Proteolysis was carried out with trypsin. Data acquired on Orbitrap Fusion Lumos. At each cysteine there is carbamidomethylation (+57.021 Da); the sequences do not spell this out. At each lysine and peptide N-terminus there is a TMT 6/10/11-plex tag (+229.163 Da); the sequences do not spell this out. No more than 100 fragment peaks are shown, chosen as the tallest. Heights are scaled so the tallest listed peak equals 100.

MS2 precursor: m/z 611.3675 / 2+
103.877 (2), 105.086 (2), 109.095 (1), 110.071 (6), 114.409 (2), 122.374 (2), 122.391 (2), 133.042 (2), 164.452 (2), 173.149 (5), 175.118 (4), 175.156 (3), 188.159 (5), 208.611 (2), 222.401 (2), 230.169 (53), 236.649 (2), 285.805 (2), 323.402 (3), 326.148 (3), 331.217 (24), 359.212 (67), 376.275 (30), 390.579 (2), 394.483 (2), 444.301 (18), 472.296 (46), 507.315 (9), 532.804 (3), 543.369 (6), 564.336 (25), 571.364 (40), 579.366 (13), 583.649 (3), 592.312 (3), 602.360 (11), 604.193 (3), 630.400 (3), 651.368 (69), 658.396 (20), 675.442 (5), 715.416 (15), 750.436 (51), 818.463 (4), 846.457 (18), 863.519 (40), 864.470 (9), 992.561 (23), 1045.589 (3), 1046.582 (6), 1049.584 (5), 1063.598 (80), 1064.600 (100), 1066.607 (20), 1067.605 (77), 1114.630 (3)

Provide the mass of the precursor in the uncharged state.
It is 1220.720 Da, since (m/z − 1.00728) × 2 gives that value.

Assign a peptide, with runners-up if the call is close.
EIVSGMK, probability 0.99

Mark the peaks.
651.368 → y4
359.212 → b1
230.169 → cleaved tag
750.436 → y5
472.296 → b2
571.364 → b3
863.519 → y6
376.275 → y1
564.336 → y3
331.217 → a1
658.396 → b4
846.457 → b6
444.301 → a2
715.416 → b5
602.360 → p-H2O++
507.315 → y2
543.369 → a3
818.463 → a6
630.400 → a4